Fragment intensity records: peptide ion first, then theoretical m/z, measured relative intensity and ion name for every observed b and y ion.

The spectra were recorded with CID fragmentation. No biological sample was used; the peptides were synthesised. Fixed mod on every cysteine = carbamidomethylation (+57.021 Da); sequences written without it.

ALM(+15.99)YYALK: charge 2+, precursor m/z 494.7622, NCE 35
147.113 = 2 y1+
185.128 = 17 b2+
247.652 = 1 y4++
260.197 = 5 y2+
329.184 = 1 y5++
331.234 = 7 y3+
332.164 = 12 b3+
402.702 = 35 y6++
459.244 = 19 y7++
495.227 = 1 b4+
657.361 = 54 y5+
658.291 = 21 b5+
729.328 = 6 b6+
804.396 = 100 y6+
842.412 = 10 b7+
917.480 = 1 y7+

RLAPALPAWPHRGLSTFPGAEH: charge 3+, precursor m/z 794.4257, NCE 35
255.619 = 1 y5++
270.192 = 1 b2+
285.119 = 1 y2+
329.153 = 1 y6++
341.230 = 1 b3+
356.156 = 2 y3+
360.232 = 1 b7++
413.178 = 1 y4+
423.193 = 1 y8++
438.282 = 1 b4+
479.735 = 1 y9++
508.246 = 1 y10++
509.319 = 1 b5+
510.231 = 17 y5+
537.316 = 1 b10++
586.296 = 1 y11++
605.846 = 1 b11++
622.404 = 4 b6+
654.826 = 1 y12++
657.299 = 3 y6+
683.896 = 3 b12++
703.352 = 8 y13++
712.407 = 2 b13++
719.456 = 1 b7+
758.347 = 3 y7+
768.949 = 5 b14++
790.493 = 1 b8+
812.465 = 2 b15++
845.379 = 4 y8+
862.989 = 3 b16++
880.437 = 2 y16++
936.523 = 63 b17++
936.979 = 63 y17++
958.463 = 1 y9+
972.497 = 1 y18++
976.573 = 7 b9+
985.050 = 1 b18++
1013.560 = 7 b19++
1015.484 = 2 y10+
1049.079 = 26 b20++
1056.542 = 1 y20++
1073.625 = 1 b10+
1113.600 = 100 b21++
1171.585 = 1 y11+
1210.684 = 1 b11+
1308.644 = 1 y12+
1405.697 = 2 y13+
1423.807 = 1 b13+
1662.814 = 1 y15+
1759.866 = 1 y16+

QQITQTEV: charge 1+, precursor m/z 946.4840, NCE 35
348.177 = 5 y3+
370.208 = 13 b3+
471.256 = 9 b4+
476.235 = 7 y4+
577.283 = 31 y5+
599.315 = 38 b5+
690.367 = 15 y6+
700.362 = 22 b6+
818.425 = 1 y7+
829.405 = 100 b7+

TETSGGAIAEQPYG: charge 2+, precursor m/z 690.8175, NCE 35
231.098 = 1 b2+
239.103 = 7 y2+
332.145 = 2 b3+
336.155 = 34 y3+
419.177 = 3 b4+
464.214 = 25 y4+
476.199 = 2 b5+
533.220 = 4 b6+
593.257 = 23 y5+
604.257 = 29 b7+
664.294 = 100 y6+
717.341 = 70 b8+
777.378 = 14 y7+
788.378 = 18 b9+
848.415 = 4 y8+
905.436 = 2 y9+
917.421 = 35 b10+
962.458 = 5 y10+
1045.480 = 42 b11+
1049.490 = 5 y11+
1142.532 = 2 b12+
1150.537 = 1 y12+
1305.596 = 1 b13+

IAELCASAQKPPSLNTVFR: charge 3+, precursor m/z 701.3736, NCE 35
211.132 = 1 y3++
314.171 = 26 b3+
322.187 = 3 y2+
375.219 = 1 y6++
418.735 = 1 y7++
421.256 = 3 y3+
427.255 = 22 b4+
467.261 = 6 y8++
515.788 = 100 y9++
522.303 = 4 y4+
579.835 = 81 y10++
587.286 = 21 b5+
636.346 = 22 y5+
658.323 = 38 b6+
733.887 = 5 b14++
745.355 = 12 b7+
749.430 = 14 y6+
790.909 = 3 b15++
816.392 = 22 b8+
836.462 = 8 y7+
933.515 = 28 y8+
944.451 = 24 b9+
964.501 = 3 b18++
1030.568 = 47 y9+
1072.546 = 24 b10+
1158.663 = 1 y10+
1266.651 = 1 b12+
1286.722 = 1 y11+
1353.683 = 1 b13+
1580.810 = 1 b15+

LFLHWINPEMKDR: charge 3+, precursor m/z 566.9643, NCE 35
175.119 = 12 y1+
256.155 = 5 b4++
261.160 = 11 b2+
275.144 = 12 y4++
290.146 = 3 y2+
349.195 = 2 b5++
374.244 = 8 b3+
388.192 = 27 y6++
418.241 = 13 y3+
445.213 = 20 y7++
462.758 = 12 b7++
511.285 = 38 b8++
511.303 = 38 b4+
549.281 = 100 y4+
594.795 = 40 y9++
641.326 = 7 b10++
663.325 = 50 y10++
678.324 = 10 y5+
697.382 = 14 b5+
705.374 = 6 b11++
719.867 = 39 y11++
762.887 = 14 b12++
775.377 = 31 y6+
793.401 = 15 y12++
810.466 = 10 b6+
889.420 = 15 y7+
924.509 = 19 b7+
1002.504 = 4 y8+
1021.562 = 11 b8+
1150.604 = 1 b9+
1188.583 = 2 y9+
1281.645 = 1 b10+

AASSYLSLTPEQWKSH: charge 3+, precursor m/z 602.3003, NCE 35
186.106 = 1 y3++
230.114 = 1 b3+
243.109 = 1 y2+
279.145 = 1 y4++
317.146 = 1 b4+
343.174 = 1 y5++
371.204 = 1 y3+
407.696 = 1 y6++
456.222 = 10 y7++
480.209 = 5 b5+
506.746 = 10 y8++
557.283 = 5 y4+
563.288 = 6 y9++
593.293 = 7 b6+
606.804 = 4 y10++
663.346 = 27 y11++
680.325 = 2 b7+
685.342 = 1 y5+
744.878 = 25 y12++
781.896 = 1 b14++
788.394 = 20 y13++
793.409 = 2 b8+
814.384 = 6 y6+
825.412 = 2 b15++
831.910 = 100 y14++
867.428 = 2 y15++
894.457 = 1 b9+
911.437 = 4 y7+
991.509 = 1 b10+
1012.485 = 1 y8+
1120.552 = 1 b11+
1125.569 = 1 y9+
1212.601 = 1 y10+
1248.611 = 1 b12+

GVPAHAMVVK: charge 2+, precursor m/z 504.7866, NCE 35
147.113 = 1 y1+
157.097 = 1 b2+
246.181 = 1 y2+
254.150 = 1 b3+
325.187 = 1 b4+
342.697 = 2 y6++
345.250 = 1 y3+
378.215 = 1 y7++
426.742 = 100 y8++
462.246 = 1 b5+
476.276 = 1 y9++
476.290 = 1 y4+
533.283 = 1 b6+
547.327 = 1 y5+
664.324 = 1 b7+
684.386 = 2 y6+
755.423 = 1 y7+
763.392 = 1 b8+
852.476 = 7 y8+
862.460 = 2 b9+

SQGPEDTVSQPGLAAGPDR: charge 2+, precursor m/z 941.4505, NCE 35
273.119 = 1 b3+
290.146 = 1 y2+
370.172 = 1 b4+
387.199 = 2 y3+
427.230 = 1 y9++
444.220 = 10 y4+
491.259 = 1 y10++
499.215 = 1 b5+
515.257 = 10 y5+
586.294 = 16 y6+
614.242 = 3 b6+
692.347 = 1 y14++
699.378 = 2 y7+
715.289 = 2 b7+
756.400 = 2 y8+
805.394 = 7 y16++
814.358 = 11 b8+
833.905 = 25 y17++
853.453 = 100 y9+
897.935 = 1 y18++
901.390 = 4 b9+
981.511 = 11 y10+
1029.448 = 24 b10+
1068.543 = 34 y11+
1126.501 = 1 b11+
1167.612 = 9 y12+
1183.523 = 1 b12+
1268.659 = 7 y13+
1296.607 = 6 b13+
1367.644 = 6 b14+
1383.686 = 3 y14+
1438.681 = 6 b15+
1495.702 = 2 b16+
1512.729 = 1 y15+
1592.755 = 1 b17+
1609.782 = 1 y16+
1666.803 = 1 y17+
1707.782 = 1 b18+